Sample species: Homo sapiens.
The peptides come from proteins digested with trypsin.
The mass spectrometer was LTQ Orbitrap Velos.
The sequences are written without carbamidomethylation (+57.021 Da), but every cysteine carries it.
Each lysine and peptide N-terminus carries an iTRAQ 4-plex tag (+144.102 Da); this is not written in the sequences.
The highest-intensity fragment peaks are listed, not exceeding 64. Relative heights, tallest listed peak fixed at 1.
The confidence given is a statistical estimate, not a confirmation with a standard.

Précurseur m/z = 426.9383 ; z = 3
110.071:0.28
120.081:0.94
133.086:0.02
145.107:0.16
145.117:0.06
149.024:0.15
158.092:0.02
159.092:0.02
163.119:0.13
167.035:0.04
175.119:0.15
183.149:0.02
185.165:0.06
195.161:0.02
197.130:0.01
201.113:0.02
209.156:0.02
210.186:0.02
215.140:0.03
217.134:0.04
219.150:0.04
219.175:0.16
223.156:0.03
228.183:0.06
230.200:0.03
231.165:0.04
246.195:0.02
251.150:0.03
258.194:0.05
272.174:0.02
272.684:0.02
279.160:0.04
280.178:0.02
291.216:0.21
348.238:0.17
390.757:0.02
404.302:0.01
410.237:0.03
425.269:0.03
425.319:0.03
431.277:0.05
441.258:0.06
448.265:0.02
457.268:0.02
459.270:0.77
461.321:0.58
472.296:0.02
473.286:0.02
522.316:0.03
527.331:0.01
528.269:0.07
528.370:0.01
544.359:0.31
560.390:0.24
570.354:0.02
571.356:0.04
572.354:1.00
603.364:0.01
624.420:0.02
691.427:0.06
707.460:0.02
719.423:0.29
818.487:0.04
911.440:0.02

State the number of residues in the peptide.
It has 9 residues.

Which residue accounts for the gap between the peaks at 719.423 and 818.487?
The match is valine (V): gap 99.064, residue mass 99.068.

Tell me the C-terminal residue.
K (lysine).

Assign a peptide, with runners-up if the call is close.
  LSNIFVIGK (confidence 99%)

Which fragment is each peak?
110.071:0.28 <n/a>
120.081:0.94 <F immonium>
133.086:0.02 <n/a>
145.107:0.16 <intact tag>
145.117:0.06 <n/a>
149.024:0.15 <n/a>
158.092:0.02 <n/a>
159.092:0.02 <n/a>
163.119:0.13 <n/a>
167.035:0.04 <n/a>
175.119:0.15 <n/a>
183.149:0.02 <n/a>
185.165:0.06 <n/a>
195.161:0.02 <n/a>
197.130:0.01 <n/a>
201.113:0.02 <n/a>
209.156:0.02 <n/a>
210.186:0.02 <n/a>
215.140:0.03 <n/a>
217.134:0.04 <n/a>
219.150:0.04 <n/a>
219.175:0.16 <n/a>
223.156:0.03 <n/a>
228.183:0.06 <n/a>
230.200:0.03 <a1>
231.165:0.04 <y3 2+>
246.195:0.02 <n/a>
251.150:0.03 <n/a>
258.194:0.05 <b1>
272.174:0.02 <n/a>
272.684:0.02 <n/a>
279.160:0.04 <n/a>
280.178:0.02 <n/a>
291.216:0.21 <y1>
348.238:0.17 <y2>
390.757:0.02 <n/a>
404.302:0.01 <n/a>
410.237:0.03 <n/a>
425.269:0.03 <n/a>
425.319:0.03 <n/a>
431.277:0.05 <a3>
441.258:0.06 <b3-H2O>
448.265:0.02 <n/a>
457.268:0.02 <n/a>
459.270:0.77 <b3>
461.321:0.58 <y3>
472.296:0.02 <n/a>
473.286:0.02 <n/a>
522.316:0.03 <n/a>
527.331:0.01 <n/a>
528.269:0.07 <n/a>
528.370:0.01 <n/a>
544.359:0.31 <a4>
560.390:0.24 <y4>
570.354:0.02 <n/a>
571.356:0.04 <n/a>
572.354:1.00 <b4>
603.364:0.01 <n/a>
624.420:0.02 <n/a>
691.427:0.06 <a5>
707.460:0.02 <y5>
719.423:0.29 <b5>
818.487:0.04 <b6>
911.440:0.02 <n/a>

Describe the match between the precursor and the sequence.
Referenced to the computed m/z of 426.9390, the error is -1.6 ppm.

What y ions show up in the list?
y1, y2, y3, y4 and y5.

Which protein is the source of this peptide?
Small ribosomal subunit protein eS4, X isoform (RPS4X, P62701), residues 222 to 230.

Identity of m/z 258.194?
m/z 258.194 is identified as b1, representing the first residue (L), charge 1+.